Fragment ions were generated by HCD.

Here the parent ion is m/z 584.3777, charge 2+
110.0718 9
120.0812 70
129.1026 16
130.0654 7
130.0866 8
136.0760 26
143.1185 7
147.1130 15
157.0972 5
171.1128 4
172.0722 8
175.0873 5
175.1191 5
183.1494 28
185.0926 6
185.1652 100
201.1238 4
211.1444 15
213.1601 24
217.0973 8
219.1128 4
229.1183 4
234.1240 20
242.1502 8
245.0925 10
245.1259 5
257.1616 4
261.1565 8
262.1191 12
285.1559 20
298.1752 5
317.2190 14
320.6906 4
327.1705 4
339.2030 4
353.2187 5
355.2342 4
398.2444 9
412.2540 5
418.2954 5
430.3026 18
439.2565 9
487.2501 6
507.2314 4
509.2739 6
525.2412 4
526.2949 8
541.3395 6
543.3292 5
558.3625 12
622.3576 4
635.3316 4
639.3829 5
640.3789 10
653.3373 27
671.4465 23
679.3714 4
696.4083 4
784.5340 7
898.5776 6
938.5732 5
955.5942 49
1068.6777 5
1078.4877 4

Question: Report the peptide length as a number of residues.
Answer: Residue count: 11.

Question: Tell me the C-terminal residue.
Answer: Lysine [K].

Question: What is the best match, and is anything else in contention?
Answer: VIGNILQIGIK
How sure: 99%

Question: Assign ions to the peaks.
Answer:
y1: 147.1130
y3: 317.2190
y4: 430.3026
y5: 558.3625
y6: 671.4465
y7: 784.5340
y8: 898.5776
y9: 955.5942
y10: 1068.6777
b2: 213.1601
y1-18: 129.1026
y1-17: 130.0866
y5-17: 541.3395
y9-17: 938.5732
a2: 185.1652
internal-IGN: 285.1559
internal-ILQ: 355.2342
internal-LQIG: 412.2540

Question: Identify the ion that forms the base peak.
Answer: The peak at m/z 185.1652 is the ion a2, which here means the first 2 residues (VI), charge 1+, minus CO.

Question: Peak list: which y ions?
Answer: y1, y3, y4, y5, y6, y7, y8, y9 and y10.

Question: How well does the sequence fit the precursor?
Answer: The error is +1.8 ppm, given a calculated m/z of 584.3766.

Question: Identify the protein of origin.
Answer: Cytochrome P450 2C9 (CYP2C9, P11712), residues 38 to 48.